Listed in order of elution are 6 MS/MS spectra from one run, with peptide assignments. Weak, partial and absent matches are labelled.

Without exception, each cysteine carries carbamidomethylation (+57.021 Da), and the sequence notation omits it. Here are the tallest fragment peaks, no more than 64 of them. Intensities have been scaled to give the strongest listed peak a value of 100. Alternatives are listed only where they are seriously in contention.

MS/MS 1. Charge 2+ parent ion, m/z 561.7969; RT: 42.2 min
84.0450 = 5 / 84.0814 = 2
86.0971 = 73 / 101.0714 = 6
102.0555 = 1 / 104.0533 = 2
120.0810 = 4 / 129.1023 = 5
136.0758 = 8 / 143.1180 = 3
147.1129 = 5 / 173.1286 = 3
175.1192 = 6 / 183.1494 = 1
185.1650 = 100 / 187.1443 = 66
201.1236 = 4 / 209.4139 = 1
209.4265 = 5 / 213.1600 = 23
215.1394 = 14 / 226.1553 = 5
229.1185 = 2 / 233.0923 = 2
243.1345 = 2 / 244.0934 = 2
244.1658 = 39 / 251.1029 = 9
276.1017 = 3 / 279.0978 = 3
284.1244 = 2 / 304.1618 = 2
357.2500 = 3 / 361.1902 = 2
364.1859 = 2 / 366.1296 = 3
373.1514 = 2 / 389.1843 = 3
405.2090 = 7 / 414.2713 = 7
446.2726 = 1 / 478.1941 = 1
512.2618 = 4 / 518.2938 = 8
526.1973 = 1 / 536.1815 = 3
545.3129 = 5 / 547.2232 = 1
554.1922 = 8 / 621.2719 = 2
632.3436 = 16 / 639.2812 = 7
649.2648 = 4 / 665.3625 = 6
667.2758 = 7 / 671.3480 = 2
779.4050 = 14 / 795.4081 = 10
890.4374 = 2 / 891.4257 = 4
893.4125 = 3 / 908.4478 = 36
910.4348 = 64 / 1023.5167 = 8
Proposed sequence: VLN(deam)YSMGLPK 99%
Marked peaks:
| m/z | ion |
|---|---|
| 84.08 | immonium K-17 |
| 86.10 | immonium L/I |
| 104.05 | immonium M |
| 129.10 | y1-18 |
| 136.08 | immonium Y |
| 147.11 | y1 |
| 185.17 | a2 |
| 201.12 | int(LN(deam)-28) |
| 213.16 | b2 |
| 226.16 | y2-18 |
| 229.12 | int(LN(deam)) |
| 233.09 | int(YS-18) |
| 244.17 | y2 |
| 251.10 | int(YS) |
| 276.10 | int(SMG) |
| 279.10 | int(N(deam)Y) |
| 357.25 | y3 |
| 366.13 | int(N(deam)YS) |
| 389.18 | int(SMGL) |
| 414.27 | y4 |
| 512.26 | y9(2+) |
| 545.31 | y5 |
| 632.34 | y6 |
| 795.41 | y7 |
| 893.41 | y8-17 |
| 910.43 | y8 |
| 1023.52 | y9 |

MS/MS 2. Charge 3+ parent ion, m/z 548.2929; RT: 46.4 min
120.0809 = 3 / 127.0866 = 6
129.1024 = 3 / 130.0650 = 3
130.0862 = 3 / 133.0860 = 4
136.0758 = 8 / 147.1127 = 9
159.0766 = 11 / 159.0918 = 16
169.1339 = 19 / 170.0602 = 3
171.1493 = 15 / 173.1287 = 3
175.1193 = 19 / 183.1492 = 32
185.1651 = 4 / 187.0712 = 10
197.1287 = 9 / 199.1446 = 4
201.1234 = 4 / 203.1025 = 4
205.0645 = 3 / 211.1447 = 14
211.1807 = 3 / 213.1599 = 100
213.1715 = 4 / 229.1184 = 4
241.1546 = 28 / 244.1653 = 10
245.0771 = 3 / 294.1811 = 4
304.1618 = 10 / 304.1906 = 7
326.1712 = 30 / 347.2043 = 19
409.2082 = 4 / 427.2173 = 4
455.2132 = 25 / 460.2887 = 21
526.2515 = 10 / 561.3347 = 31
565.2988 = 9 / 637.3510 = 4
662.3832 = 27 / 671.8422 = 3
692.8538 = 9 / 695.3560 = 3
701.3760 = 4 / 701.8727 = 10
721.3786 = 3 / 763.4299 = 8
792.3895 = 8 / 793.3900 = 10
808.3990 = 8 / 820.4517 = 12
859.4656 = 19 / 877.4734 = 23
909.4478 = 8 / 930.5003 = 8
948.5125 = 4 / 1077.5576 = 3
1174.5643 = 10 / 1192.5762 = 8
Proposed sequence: (+26)-TIPLDEAGGTTTLTAR 80%
Marked peaks:
| m/z | ion |
|---|---|
| 159.08 | int(GT) |
| 175.12 | y1 |
| 183.15 | int(IP-28) |
| 201.12 | int(LD-28) |
| 203.10 | int(TT) |
| 211.14 | int(IP) |
| 213.16 | a2 |
| 229.12 | int(LD) |
| 241.15 | b2 |
| 245.08 | int(DE) |
| 326.17 | int(PLD) |
| 347.20 | y3 |
| 455.21 | int(PLDE) |
| 460.29 | y4 |
| 526.25 | int(PLDEA) |
| 561.33 | y5 |
| 662.38 | y6 |
| 692.85 | y14-18(2+) |
| 695.36 | b6 |
| 763.43 | y7 |
| 820.45 | y8 |
| 859.47 | y9-18 |
| 877.47 | y9 |
| 930.50 | y10-18 |
| 948.51 | y10 |
| 1077.56 | y11 |
| 1174.56 | y12-18 |
| 1192.58 | y12 |

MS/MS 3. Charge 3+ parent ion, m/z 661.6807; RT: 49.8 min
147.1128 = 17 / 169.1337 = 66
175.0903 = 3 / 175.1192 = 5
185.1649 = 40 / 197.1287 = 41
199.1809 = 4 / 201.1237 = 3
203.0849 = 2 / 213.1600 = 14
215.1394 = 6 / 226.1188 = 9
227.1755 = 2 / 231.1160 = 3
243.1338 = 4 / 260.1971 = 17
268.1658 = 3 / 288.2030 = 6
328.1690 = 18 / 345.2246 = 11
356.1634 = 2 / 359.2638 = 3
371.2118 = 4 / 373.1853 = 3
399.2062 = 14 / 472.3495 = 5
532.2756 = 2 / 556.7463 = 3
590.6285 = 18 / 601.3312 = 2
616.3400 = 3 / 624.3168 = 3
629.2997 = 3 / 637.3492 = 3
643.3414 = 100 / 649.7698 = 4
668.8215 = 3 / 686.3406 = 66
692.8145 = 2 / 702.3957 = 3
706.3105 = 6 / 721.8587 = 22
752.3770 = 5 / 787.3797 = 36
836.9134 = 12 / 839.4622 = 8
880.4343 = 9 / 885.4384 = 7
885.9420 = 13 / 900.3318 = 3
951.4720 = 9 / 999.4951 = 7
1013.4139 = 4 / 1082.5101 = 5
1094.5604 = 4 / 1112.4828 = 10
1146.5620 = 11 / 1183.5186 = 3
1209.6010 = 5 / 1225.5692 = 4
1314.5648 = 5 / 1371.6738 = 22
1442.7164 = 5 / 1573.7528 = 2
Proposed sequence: VLPVMAPQFCHDDLVIK with an M+1 precursor 99%
Marked peaks:
| m/z | ion |
|---|---|
| 147.11 | y1 |
| 169.13 | int(PV-28) |
| 175.09 | int(MA-28) |
| 185.16 | a2 |
| 197.13 | int(PV) |
| 203.08 | int(MA) |
| 213.16 | b2 |
| 226.12 | int(PQ) |
| 231.12 | int(VM) |
| 260.20 | y2 |
| 328.17 | int(PVM) |
| 359.26 | y3 |
| 373.19 | int(PQF) |
| 399.21 | int(PVMA) |
| 472.35 | y4 |
| 590.63 | y15(3+) |
| 624.32 | int(PVMAPQ) |
| 629.30 | y10-17(2+) |
| 686.34 | y11(2+) |
| 721.86 | y12(2+) |
| 787.38 | y13(2+) |
| 836.91 | y14(2+) |
| 839.46 | y7 |
| 885.44 | y15(2+) |
| 885.94 | y15(2+) M+1 |
| 999.50 | y8 |
| 1146.56 | y9 |
| 1371.67 | y11 |
| 1442.72 | y12 |
| 1573.75 | y13 |

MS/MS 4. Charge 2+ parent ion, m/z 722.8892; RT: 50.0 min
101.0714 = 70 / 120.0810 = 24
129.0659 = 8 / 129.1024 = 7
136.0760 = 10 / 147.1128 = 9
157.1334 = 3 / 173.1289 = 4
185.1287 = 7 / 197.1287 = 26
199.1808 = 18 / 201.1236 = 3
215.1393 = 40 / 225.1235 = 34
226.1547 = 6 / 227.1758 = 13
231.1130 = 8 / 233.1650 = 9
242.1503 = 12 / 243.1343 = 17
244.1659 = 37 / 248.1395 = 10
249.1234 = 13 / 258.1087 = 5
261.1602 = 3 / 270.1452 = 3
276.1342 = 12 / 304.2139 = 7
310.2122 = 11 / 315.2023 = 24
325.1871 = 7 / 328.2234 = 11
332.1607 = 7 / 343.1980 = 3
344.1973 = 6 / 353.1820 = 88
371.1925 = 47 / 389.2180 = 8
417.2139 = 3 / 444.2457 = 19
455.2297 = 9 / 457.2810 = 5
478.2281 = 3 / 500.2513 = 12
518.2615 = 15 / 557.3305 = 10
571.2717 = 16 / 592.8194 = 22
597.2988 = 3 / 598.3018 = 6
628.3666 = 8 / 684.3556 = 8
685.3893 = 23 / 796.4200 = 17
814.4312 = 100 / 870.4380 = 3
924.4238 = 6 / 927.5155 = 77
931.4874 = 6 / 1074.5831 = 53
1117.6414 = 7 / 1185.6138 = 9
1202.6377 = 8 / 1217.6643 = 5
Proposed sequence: ELQFLQ(deam)GAIEAPK 99%
Marked peaks:
| m/z | ion |
|---|---|
| 101.07 | immonium Q |
| 120.08 | immonium F |
| 129.07 | int(GA) |
| 129.10 | y1-18 |
| 147.11 | y1 |
| 157.13 | int(AI-28) |
| 185.13 | int(AI) |
| 215.14 | a2 |
| 225.12 | b2-18 |
| 226.15 | y2-18 |
| 233.17 | int(FL-28) |
| 242.15 | int(LQ) |
| 243.13 | b2 |
| 244.17 | y2 |
| 248.14 | int(QF-28) |
| 258.11 | int(Q(deam)GA) |
| 261.16 | int(FL) |
| 276.13 | int(QF) |
| 315.20 | y3 |
| 343.20 | y7(2+) |
| 353.18 | b3-18 |
| 371.19 | b3 |
| 389.22 | int(LQF) |
| 444.25 | y4 |
| 500.25 | b4-18 |
| 518.26 | b4 |
| 557.33 | y5 |
| 592.82 | y11-18(2+) |
| 628.37 | y6 |
| 685.39 | y7 |
| 796.42 | y8-18 |
| 814.43 | y8 |
| 870.44 | b8-18 |
| 927.52 | y9 |
| 1074.58 | y10 |
| 1185.61 | y11-17 |
| 1202.64 | y11 |

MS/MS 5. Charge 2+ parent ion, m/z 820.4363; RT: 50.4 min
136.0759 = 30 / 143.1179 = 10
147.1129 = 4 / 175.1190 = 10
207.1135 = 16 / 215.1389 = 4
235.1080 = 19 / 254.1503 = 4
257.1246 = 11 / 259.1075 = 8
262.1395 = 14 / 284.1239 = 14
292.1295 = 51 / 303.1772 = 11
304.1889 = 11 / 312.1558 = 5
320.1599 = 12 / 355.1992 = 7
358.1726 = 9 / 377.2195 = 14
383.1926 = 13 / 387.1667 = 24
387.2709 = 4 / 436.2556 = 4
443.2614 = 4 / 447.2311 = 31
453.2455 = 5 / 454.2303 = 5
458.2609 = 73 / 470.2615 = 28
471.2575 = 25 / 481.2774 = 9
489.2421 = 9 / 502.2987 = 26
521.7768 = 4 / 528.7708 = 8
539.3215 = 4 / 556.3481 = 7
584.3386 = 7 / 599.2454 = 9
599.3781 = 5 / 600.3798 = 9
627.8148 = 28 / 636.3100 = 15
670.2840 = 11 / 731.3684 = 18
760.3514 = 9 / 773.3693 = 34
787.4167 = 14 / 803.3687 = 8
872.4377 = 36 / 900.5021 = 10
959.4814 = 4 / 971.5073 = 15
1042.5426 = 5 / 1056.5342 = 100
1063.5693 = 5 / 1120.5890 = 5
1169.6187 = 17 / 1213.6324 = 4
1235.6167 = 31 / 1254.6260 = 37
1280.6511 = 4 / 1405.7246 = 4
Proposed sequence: ITGAQLPLDGGN(deam)DRVI 90%
Marked peaks:
| m/z | ion |
|---|---|
| 215.14 | b2 |
| 254.15 | b3-18 |
| 257.12 | int(GAQ) |
| 358.17 | int(TGAQ) |
| 383.19 | int(PLDG) |
| 387.27 | y3 |
| 443.26 | a5 |
| 453.25 | b5-18 |
| 454.23 | b5-17 |
| 471.26 | b5 |
| 502.30 | y4 |
| 528.77 | y10(2+) |
| 556.35 | a6 |
| 584.34 | b6 |
| 731.37 | y7 |
| 959.48 | y9 |
| 1056.53 | y10 |
| 1169.62 | y11 |
| 1280.65 | y12-17 |

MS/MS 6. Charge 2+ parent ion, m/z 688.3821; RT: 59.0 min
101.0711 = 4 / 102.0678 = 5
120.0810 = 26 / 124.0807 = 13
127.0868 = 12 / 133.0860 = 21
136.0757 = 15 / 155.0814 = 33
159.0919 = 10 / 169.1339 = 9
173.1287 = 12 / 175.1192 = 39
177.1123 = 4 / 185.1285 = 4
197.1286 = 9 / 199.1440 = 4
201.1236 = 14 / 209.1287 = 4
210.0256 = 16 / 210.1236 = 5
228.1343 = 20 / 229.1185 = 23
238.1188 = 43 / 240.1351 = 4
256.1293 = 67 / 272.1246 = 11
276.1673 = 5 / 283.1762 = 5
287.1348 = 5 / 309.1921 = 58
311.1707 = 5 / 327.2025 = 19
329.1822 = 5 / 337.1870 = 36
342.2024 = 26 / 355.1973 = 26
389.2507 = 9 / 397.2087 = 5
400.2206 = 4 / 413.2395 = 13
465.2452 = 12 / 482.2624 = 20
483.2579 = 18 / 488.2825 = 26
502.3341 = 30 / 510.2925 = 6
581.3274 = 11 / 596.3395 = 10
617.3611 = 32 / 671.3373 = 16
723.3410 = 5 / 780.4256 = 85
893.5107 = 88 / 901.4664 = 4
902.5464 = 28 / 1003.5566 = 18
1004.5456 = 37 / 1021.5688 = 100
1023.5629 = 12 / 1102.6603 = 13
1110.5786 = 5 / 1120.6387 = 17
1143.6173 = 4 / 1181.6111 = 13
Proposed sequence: (+26)-AGTVQLYDLLTR 90%
Marked peaks:
| m/z | ion |
|---|---|
| 101.07 | immonium Q |
| 127.09 | a2 |
| 136.08 | immonium Y |
| 155.08 | b2 |
| 173.13 | int(TV-28) |
| 175.12 | y1 |
| 201.12 | int(TV) |
| 228.13 | a3 |
| 229.12 | int(DL) |
| 238.12 | b3-18 |
| 256.13 | b3 |
| 276.17 | y2 |
| 311.17 | int(TVQ-18) |
| 327.20 | a4 |
| 329.18 | int(TVQ) |
| 337.19 | b4-18 |
| 342.20 | int(DLL) |
| 355.20 | b4 |
| 389.25 | y3 |
| 465.25 | b5-18 |
| 483.26 | b5 |
| 502.33 | y4 |
| 596.34 | b6 |
| 617.36 | y5 |
| 780.43 | y6 |
| 893.51 | y7 |
| 1003.56 | y8-18 |
| 1004.55 | y8-17 |
| 1021.57 | y8 |
| 1120.64 | y9 |

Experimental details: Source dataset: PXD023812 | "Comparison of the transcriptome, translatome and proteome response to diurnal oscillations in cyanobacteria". Organism: Synechocystis sp. PCC 6803 substr. GT-I. Conditions of this sample: strain: PCC 6803 substrain GT-I; material: cells; medium: BG-11; setting: turbidostat photobioreactor, artificial day-night light regime, 7% CO2. The proteins underwent trypsin digestion. The spectra come from Q Exactive HF, and fragmentation was by HCD.